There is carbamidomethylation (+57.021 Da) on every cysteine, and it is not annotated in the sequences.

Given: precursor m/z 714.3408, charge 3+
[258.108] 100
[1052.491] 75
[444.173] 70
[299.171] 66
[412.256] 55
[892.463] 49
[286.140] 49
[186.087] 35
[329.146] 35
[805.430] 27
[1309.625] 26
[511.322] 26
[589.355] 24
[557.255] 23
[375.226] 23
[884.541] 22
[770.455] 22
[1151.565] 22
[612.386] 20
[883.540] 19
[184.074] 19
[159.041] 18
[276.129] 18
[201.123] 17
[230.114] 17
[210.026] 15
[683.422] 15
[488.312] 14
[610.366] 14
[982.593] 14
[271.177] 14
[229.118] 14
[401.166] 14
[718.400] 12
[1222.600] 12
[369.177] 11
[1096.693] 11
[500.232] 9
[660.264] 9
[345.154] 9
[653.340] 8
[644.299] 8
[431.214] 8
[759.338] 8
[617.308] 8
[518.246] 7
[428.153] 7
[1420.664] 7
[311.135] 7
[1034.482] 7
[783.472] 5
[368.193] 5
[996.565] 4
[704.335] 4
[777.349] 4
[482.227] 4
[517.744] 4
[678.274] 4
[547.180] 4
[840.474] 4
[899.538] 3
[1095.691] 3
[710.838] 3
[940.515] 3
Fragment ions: 258.11 = b2, 1052.49 = y9, 444.17 = b4, 892.46 = y8, 286.14 = VAD internal, 329.15 = b3, 805.43 = y7, 1309.63 = y12, 589.36 = y5, 557.26 = b5, 375.23 = y3, 1151.57 = y10, 159.04 = b1, 201.12 = DL-CO internal, 230.11 = a2, 488.31 = y4, 229.12 = DL internal, 718.40 = y6, 1222.60 = y11, 431.21 = SETL internal, 1420.66 = y13-NH3, 311.14 = b3-H2O, 1034.48 = y9-H2O, 704.34 = b6, 517.74 = y9-H2O^2, 710.84 = y13-NH3^2
Proposed sequence: (+43.01)-DVADLFQSAVCSSETLVEK, probability 0.90
PTMs: carbamylation on the N-terminus
Chemical formula: C90H145N23O35S
Cleavages seen: 16 of 18
Precursor neutral mass: 2140.001 Da
Stretches of unproven order: V17-K19

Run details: Sample: Salmo salar. Recorded for this sample: material: blood plasma. Digestion: trypsin. Mass spectrometer: Q Exactive.